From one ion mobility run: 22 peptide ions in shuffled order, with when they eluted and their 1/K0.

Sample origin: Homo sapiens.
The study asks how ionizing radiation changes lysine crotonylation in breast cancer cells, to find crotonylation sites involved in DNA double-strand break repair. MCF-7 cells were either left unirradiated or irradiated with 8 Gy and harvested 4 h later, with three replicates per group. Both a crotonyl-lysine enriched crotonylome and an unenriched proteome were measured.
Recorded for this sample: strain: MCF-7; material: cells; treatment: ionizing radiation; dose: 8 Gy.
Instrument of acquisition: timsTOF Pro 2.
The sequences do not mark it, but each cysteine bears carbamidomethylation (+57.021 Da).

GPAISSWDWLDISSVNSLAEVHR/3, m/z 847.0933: 79.1 min, 1/K0 1.094
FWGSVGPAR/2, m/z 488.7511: 24.2 min, 1/K0 0.829
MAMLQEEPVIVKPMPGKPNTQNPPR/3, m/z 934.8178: 36.2 min, 1/K0 1.037
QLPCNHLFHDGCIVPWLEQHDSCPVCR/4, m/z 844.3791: 53.7 min, 1/K0 1.043
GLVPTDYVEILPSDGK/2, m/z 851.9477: 64.0 min, 1/K0 1.096
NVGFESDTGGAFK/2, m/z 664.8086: 25.6 min, 1/K0 0.944
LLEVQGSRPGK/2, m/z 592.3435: 7.7 min, 1/K0 0.942
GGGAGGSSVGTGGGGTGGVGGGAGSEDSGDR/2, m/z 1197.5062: 7.5 min, 1/K0 1.176
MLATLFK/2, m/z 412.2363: 36.3 min, 1/K0 0.765
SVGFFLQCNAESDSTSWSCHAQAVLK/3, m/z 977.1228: 61.8 min, 1/K0 1.048
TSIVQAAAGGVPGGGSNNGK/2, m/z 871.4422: 23.7 min, 1/K0 1.077
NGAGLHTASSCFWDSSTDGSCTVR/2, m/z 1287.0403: 31.2 min, 1/K0 1.278
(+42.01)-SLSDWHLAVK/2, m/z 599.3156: 51.0 min, 1/K0 0.934
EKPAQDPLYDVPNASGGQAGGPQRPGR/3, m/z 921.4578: 21.4 min, 1/K0 1.008
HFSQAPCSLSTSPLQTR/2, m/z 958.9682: 24.8 min, 1/K0 1.164
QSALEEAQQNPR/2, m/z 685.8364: 7.9 min, 1/K0 0.961
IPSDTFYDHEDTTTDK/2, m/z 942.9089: 18.5 min, 1/K0 1.102
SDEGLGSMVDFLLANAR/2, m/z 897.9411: 84.8 min, 1/K0 1.112
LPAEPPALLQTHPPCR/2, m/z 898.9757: 34.9 min, 1/K0 1.192
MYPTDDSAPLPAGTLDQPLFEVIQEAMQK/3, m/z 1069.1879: 88.5 min, 1/K0 1.094
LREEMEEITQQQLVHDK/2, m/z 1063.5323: 26.9 min, 1/K0 1.256
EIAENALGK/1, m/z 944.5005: 10.1 min, 1/K0 1.083